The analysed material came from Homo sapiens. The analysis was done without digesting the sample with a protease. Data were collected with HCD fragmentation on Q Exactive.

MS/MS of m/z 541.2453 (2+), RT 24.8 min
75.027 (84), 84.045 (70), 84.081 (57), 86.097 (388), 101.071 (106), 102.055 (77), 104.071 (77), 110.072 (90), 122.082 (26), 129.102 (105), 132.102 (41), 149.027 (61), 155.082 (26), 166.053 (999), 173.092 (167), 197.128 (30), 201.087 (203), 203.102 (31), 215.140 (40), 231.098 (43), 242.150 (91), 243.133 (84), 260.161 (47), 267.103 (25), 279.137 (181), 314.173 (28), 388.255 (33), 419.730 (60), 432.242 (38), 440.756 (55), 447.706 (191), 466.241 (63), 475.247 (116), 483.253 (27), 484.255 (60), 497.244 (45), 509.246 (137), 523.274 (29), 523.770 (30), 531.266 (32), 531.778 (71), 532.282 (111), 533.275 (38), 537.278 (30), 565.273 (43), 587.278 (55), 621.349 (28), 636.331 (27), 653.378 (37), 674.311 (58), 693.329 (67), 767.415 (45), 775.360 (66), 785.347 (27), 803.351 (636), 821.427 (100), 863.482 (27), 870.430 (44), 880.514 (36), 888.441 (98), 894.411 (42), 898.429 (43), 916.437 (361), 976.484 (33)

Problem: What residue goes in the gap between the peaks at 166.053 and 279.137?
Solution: They sit 113.084 apart, and that matches leucine or isoleucine (L/I) (residue mass 113.084).

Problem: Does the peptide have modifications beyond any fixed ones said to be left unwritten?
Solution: Yes. To be listed: oxidation on M9.

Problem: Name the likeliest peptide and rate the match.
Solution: TEREASEIM(+15.99) (high, 99%)

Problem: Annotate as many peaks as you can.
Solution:
84.045  E-18 immonium
86.097  L/I immonium
102.055  E immonium
166.053  y1
203.102  a2
215.140  y2-64
231.098  b2
243.133  int(EI)
279.137  y2
509.246  precursor-64(2+)
587.278  b5
674.311  b6
775.360  a7
785.347  b7-18
803.351  b7
888.441  a8
898.429  b8-18
916.437  b8
Another precursor seems to contribute: AELNHQKQL (2+, m/z 540.79): y1 132.102, b2 201.087, y2 260.161, b3 314.173, y3 388.255, b5 565.273, b6 693.329, y6 767.415, b7 821.427